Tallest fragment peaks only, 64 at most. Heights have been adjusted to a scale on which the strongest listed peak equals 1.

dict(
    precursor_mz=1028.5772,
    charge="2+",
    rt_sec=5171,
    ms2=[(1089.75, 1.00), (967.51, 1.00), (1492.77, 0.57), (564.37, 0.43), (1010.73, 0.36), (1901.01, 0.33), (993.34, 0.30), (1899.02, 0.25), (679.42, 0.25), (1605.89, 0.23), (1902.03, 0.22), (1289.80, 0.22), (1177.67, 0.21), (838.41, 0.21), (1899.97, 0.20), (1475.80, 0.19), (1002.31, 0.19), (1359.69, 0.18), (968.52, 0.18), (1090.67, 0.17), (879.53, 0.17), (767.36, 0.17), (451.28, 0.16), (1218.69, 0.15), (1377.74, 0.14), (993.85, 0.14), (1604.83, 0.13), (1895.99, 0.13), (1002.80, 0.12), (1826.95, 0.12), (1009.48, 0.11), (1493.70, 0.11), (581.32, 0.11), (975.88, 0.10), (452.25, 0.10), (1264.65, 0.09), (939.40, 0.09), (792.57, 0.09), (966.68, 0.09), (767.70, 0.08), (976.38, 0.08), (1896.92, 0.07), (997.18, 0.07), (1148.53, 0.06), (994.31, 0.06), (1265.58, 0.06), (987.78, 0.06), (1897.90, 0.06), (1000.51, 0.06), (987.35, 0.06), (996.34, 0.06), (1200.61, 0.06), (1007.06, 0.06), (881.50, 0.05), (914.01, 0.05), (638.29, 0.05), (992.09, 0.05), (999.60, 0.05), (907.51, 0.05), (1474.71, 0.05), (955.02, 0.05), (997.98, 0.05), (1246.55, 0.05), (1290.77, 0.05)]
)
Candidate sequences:
  [TMTpro]-FEGEAEPLSIDLK[TMTpro], probability 0.99
Calculated mass: 2055.1385 Da | Mass error: +0.6 ppm | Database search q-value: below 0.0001 | Species: Streptomyces formicae | Precursor neutral mass: 2055.140 Da | Residues whose order the peaks leave open: P7-L8
Peaks accounted for: y7 at 1089.75, b6 at 967.51, b11 at 1492.77, y2 at 564.37, y3 at 679.42, b12 at 1605.89, y9 at 1289.80, b8 at 1177.67, b5 at 838.41, y11 at 1475.80, b10-H2O at 1359.69, b6 13C at 968.52, y7 13C at 1090.67, y5 at 879.53, b4 at 767.36, y1 at 451.28, y8 at 1218.69, b10 at 1377.74, y12 at 1604.83, b11 13C at 1493.70, b2 at 581.32, b1 at 452.25, b9 at 1264.65, y4 at 792.57, b9 13C at 1265.58, y8-H2O at 1200.61, b3 at 638.29, b11-H2O at 1474.71, b9-H2O at 1246.55, y9 13C at 1290.77

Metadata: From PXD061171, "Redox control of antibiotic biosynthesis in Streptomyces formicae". The sample was taken from Streptomyces formicae. The sample: material: whole-cell biomass; medium: SFM agar; time: 5 days growth. Protein cleavage by trypsin. Instrument: Orbitrap Eclipse, CID. Fragment tolerance: 0.5 m/z.